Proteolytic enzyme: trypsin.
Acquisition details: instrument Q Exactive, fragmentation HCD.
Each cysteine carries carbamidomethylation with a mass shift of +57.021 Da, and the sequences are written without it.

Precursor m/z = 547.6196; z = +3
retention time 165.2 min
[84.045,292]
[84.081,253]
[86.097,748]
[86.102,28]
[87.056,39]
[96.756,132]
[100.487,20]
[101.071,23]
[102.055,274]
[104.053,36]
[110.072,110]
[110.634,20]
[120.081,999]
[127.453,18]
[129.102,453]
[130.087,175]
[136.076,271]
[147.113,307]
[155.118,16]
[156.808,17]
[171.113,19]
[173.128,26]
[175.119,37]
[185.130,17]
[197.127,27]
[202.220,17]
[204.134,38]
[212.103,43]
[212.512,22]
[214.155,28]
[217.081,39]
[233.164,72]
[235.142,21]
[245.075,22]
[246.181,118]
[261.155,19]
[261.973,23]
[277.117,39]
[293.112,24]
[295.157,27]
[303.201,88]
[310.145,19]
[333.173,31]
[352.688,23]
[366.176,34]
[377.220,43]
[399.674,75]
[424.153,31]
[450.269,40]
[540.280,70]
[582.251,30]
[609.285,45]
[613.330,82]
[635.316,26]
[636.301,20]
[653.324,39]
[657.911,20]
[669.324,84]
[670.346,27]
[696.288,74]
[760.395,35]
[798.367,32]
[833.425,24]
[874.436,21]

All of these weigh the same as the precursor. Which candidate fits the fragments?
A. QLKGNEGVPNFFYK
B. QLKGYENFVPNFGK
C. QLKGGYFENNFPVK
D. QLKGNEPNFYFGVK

D, QLKGNEPNFYFGVK. How many b and y ions does each candidate match? 3 for A, 5 for B, 3 for C and 9 for D.

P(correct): 0.99
Peaks accounted for: E-H2O immonium (84.045) | K-NH3 immonium (84.081) | L/I immonium (86.097) | N immonium (87.056) | a(1) (101.071) | E immonium (102.055) | F immonium (120.081) | y(1)-H2O (129.102) | y(1)-NH3 (130.087) | Y immonium (136.076) | y(1) (147.113) | int PN (212.103) | a(2) (214.155) | y(2) (246.181) | y(3) (303.201) | y(4) (450.269) | y(5) (613.330) | y(11)++ (636.301) | b(6)-NH3 (653.324) | b(6) (670.346) | y(6) (760.395) | y(7) (874.436)